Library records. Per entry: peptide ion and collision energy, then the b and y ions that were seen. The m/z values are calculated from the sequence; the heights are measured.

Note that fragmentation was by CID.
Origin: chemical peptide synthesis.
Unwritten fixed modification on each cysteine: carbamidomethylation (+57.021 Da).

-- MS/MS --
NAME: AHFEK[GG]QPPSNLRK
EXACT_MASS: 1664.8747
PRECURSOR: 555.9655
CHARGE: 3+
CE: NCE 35
#MZ	intensity	ion
209.103	27	b2
243.111	1	b4 2+
303.214	1	y2
309.190	1	y5 2+
356.172	12	b3
357.716	10	y6 2+
364.180	4	b5 2+
406.243	100	y7 2+
416.298	3	y3
428.209	13	b6 2+
470.272	4	y8 2+
476.735	18	b7 2+
485.214	15	b4
525.262	10	b8 2+
530.341	7	y4
568.778	1	b9 2+
591.341	17	y9 2+
617.373	8	y5
625.799	1	b10 2+
655.862	11	y10 2+
682.341	2	b11 2+
714.426	30	y6
727.352	5	b5
729.397	96	y11 2+
760.392	6	b12 2+
797.926	4	y12 2+
811.478	54	y7
855.411	38	b6
939.537	2	y8

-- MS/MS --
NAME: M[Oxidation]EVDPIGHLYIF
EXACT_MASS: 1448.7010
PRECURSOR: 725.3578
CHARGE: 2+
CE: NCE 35
#MZ	intensity	ion
277.085	11	b2
279.170	10	y2
376.154	7	b3
431.745	2	y7 2+
442.234	4	y3
491.181	10	b4
504.745	5	b9 2+
555.318	8	y4
586.276	50	b10 2+
587.319	4	y10 2+
588.233	1	b5
642.818	100	b11 2+
651.840	9	y11 2+
692.377	2	y5
701.317	11	b6
749.398	7	y6
862.482	1	y7
895.398	3	b8
959.535	13	y8
1008.482	8	b9
1074.562	13	y9
1171.545	34	b10
1173.630	5	y10
1284.629	4	b11

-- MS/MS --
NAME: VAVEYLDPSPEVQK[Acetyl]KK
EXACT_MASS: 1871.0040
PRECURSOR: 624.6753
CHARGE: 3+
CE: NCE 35
#MZ	intensity	ion
270.181	6	b3
399.224	8	b4
449.771	3	y7 2+
541.814	36	y9 2+
562.287	12	b5
573.372	1	y4
599.327	14	y10 2+
655.869	25	y11 2+
675.371	6	b6
737.401	49	y12 2+
790.398	10	b7
801.922	100	y13 2+
851.457	91	y14 2+
887.451	16	b8
1082.620	3	y9

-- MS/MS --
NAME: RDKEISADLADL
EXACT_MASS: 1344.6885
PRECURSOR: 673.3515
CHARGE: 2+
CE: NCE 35
#MZ	intensity	ion
247.129	3	y2
272.135	3	b2
400.230	5	b3
431.250	4	y4
458.230	11	b8 2+
514.772	12	b9 2+
529.273	6	b4
537.787	1	y10 2+
546.277	2	y5
550.291	22	b10 2+
595.301	2	y11 2+
607.804	100	b11 2+
617.314	12	y6
642.357	17	b5
704.346	3	y7
729.389	3	b6
800.426	8	b7
817.430	2	y8
915.453	18	b8
1028.537	6	b9
1074.568	2	y10
1099.574	5	b10
1214.601	2	b11

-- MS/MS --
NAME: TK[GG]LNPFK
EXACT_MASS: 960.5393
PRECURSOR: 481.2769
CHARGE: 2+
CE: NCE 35
#MZ	intensity	ion
147.113	5	y1
253.142	8	y4 2+
294.181	5	y2
309.684	1	y5 2+
334.690	2	b5 2+
344.193	26	b2
391.234	50	y3
408.224	1	b6 2+
430.753	16	y6 2+
457.277	18	b3
505.277	21	y4
571.320	21	b4
618.361	100	y5
668.373	3	b5
815.441	18	b6
860.499	2	y6

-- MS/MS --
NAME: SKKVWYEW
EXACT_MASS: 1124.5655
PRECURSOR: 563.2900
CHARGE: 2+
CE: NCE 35
#MZ	intensity	ion
205.097	43	y1
216.134	16	b2
222.152	1	b4 2+
315.192	2	b5 2+
334.140	13	y2
344.229	12	b3
443.298	42	b4
455.727	2	y6 2+
461.245	39	b7 2+
497.203	17	y3
519.774	7	y7 2+
629.377	35	b5
683.282	20	y4
782.351	6	y5
792.440	41	b6
910.446	46	y6
921.483	100	b7

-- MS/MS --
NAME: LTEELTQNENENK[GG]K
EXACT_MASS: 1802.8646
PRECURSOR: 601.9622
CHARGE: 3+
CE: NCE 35
#MZ	intensity	ion
215.139	10	b2
344.182	2	b3
389.251	1	y2
438.215	2	y6 2+
473.224	4	b4
495.236	5	y7 2+
503.294	4	y3
559.265	8	y8 2+
586.308	5	b5
609.789	6	y9 2+
632.336	4	y4
666.331	23	y10 2+
687.356	2	b6
730.852	25	y11 2+
746.379	9	y5
795.374	100	y12 2+
815.415	2	b7
829.387	1	b13 2+
845.898	29	y13 2+
875.422	2	y6
989.465	4	y7

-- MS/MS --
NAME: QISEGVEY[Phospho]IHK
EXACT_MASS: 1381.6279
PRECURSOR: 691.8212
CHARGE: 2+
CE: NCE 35
#MZ	intensity	ion
242.150	8	b2
284.172	15	y2
329.182	4	b3
385.168	3	y5 2+
397.256	14	y3
434.702	2	y6 2+
458.225	8	b4
463.213	27	y7 2+
515.246	4	b5
527.734	9	y8 2+
571.250	61	y9 2+
614.314	14	b6
618.768	18	b10 2+
627.792	54	y10 2+
640.285	48	y4
743.357	9	b7
769.328	100	y5
868.396	14	y6
925.418	82	y7
986.387	8	b8
1054.460	20	y8
1099.471	11	b9
1141.493	62	y9
1236.530	15	b10
1254.577	3	y10